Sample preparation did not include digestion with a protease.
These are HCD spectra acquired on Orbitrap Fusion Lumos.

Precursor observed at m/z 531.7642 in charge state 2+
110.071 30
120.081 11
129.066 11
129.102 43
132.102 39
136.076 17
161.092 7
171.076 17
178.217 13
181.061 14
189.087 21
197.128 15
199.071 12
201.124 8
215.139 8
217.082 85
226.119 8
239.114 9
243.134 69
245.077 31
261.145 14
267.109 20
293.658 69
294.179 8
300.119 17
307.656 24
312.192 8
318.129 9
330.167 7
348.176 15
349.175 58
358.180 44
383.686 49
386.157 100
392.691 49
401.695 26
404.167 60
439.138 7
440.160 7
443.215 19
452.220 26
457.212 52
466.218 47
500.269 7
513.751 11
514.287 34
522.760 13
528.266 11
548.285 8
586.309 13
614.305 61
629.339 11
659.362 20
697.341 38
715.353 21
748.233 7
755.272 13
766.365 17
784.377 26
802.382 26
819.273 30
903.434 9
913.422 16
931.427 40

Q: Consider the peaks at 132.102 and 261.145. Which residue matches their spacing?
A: Subtraction gives 129.043, which matches the residue mass of glutamate (E) (129.043).

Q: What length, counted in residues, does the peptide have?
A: The peptide has 9 residues.

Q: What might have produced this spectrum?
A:
#1 HEHPLTSEL 0.99

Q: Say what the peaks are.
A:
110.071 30 imm(H)
120.081 11 ?
129.066 11 ?
129.102 43 ?
132.102 39 y1
136.076 17 ?
161.092 7 int TS-CO
171.076 17 int TS-H2O
178.217 13 ?
181.061 14 ?
189.087 21 int TS
197.128 15 int LT-H2O
199.071 12 int SE-H2O
201.124 8 ?
215.139 8 int LT
217.082 85 int SE
226.119 8 ?
239.114 9 a2
243.134 69 y2-H2O
245.077 31 ?
261.145 14 y2
267.109 20 b2
293.658 69 ?
294.179 8 int PLT-H2O
300.119 17 int TSE-H2O
307.656 24 b5++
312.192 8 int PLT
318.129 9 int TSE
330.167 7 y3-H2O
348.176 15 y3
349.175 58 b6-H2O++
358.180 44 b6++
383.686 49 ?
386.157 100 b3-H2O
392.691 49 b7-H2O++
401.695 26 b7++
404.167 60 b3
439.138 7 ?
440.160 7 ?
443.215 19 ?
452.220 26 ?
457.212 52 b8-H2O++
466.218 47 b8++
500.269 7 ?
513.751 11 ?
514.287 34 ?
522.760 13 precursor-H2O++
528.266 11 int PLTSE
548.285 8 ?
586.309 13 a5
614.305 61 b5
629.339 11 ?
659.362 20 y6
697.341 38 b6-H2O
715.353 21 b6
748.233 7 ?
755.272 13 ?
766.365 17 ?
784.377 26 b7-H2O
802.382 26 b7
819.273 30 ?
903.434 9 a8
913.422 16 b8-H2O
931.427 40 b8